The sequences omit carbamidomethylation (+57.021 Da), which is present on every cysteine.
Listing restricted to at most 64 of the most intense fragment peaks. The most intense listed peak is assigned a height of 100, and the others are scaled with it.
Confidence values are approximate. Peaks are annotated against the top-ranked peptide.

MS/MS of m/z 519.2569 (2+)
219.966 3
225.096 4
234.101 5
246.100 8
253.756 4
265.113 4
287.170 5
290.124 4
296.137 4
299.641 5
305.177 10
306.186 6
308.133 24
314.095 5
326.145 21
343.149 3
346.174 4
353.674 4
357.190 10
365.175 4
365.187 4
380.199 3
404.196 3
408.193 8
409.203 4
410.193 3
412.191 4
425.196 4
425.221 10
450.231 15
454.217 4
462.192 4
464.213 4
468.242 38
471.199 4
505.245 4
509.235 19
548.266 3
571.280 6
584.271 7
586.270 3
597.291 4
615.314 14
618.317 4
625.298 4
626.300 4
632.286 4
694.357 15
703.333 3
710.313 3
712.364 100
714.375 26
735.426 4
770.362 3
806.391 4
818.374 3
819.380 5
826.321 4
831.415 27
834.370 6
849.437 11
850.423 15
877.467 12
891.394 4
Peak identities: 305.177 [y(3) +TGK] | 468.242 [y(4) +Y] | 615.314 [y(5) +F] | 712.364 [y(6) +P] | 849.437 [y(7) +H] | 425.221 [y(7)++] | 326.145 [b(3) +TSH] | 834.370 [b(7)] | 891.394 [b(8) +G] | 287.170 [y(3)-H2O] | 450.231 [y(4)-H2O] | 694.357 [y(6)-H2O] | 831.415 [y(7)-H2O] | 308.133 [b(3)-H2O] | 225.096 [int. SH] | 408.193 [int. PFY] | 509.235 [int. PFYT]
First choice: TSHPFYTGK
Certainty: 99%
Modified residues: none
Calculated mass: 1036.4978 Da
Precursor mass error: +1.4 ppm
Share of listed intensity explained: 58%
Cleavages seen: 7 of 8
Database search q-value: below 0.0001
Measured neutral mass: 1036.499 Da

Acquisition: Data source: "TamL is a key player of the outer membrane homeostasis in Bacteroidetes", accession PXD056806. Taxonomy: Flavobacterium johnsoniae. Proteolysis: trypsin. MS/MS acquired on timsTOF Pro.